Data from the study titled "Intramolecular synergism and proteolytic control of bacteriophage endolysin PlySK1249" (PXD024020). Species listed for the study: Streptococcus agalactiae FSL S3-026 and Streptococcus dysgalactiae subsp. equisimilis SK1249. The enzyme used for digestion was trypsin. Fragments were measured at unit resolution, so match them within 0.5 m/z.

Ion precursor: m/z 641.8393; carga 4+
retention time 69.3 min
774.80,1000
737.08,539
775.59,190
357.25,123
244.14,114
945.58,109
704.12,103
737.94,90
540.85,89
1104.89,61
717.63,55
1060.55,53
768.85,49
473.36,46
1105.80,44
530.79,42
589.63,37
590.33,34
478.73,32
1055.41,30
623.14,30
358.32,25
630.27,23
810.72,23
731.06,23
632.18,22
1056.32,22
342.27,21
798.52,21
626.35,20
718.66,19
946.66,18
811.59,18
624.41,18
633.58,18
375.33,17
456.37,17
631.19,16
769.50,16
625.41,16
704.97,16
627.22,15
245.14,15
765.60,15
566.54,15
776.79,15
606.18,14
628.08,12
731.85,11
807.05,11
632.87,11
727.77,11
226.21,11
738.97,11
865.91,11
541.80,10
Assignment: HLHYVVPSEGSNLWFDNIVIPK (prob. 90%)
PTMs: none | Molecular formula: C121H178N30O32 | Theoretical neutral mass: 2563.3223 Da | Precursor error: +2.2 ppm | Share of listed intensity explained: 71% | Cleavages seen: 8 of 21 | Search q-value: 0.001 | Precursor neutral mass: 2563.328 Da
Fragment annotation:
774.80,1000 b20^3
737.08,539 b19^3
775.59,190 none
357.25,123 y3
244.14,114 y2
945.58,109 y8
704.12,103 b18^3
737.94,90 none
540.85,89 b14^3
1104.89,61 b19^2
717.63,55 b13^2
1060.55,53 none
768.85,49 none
473.36,46 y8^2
1105.80,44 none
530.79,42 none
589.63,37 none
590.33,34 none
478.73,32 b13^3
1055.41,30 b18^2
623.14,30 y10^2
358.32,25 y3+i
630.27,23 none
810.72,23 b14^2
731.06,23 none
632.18,22 b5-H2O
1056.32,22 none
342.27,21 y6^2
798.52,21 y7
626.35,20 none
718.66,19 none
946.66,18 y8+i
811.59,18 none
624.41,18 none
633.58,18 none
375.33,17 none
456.37,17 none
631.19,16 none
769.50,16 none
625.41,16 none
704.97,16 none
627.22,15 none
245.14,15 none
765.60,15 none
566.54,15 none
776.79,15 none
606.18,14 none
628.08,12 none
731.85,11 none
807.05,11 none
632.87,11 none
727.77,11 none
226.21,11 none
738.97,11 none
865.91,11 none
541.80,10 none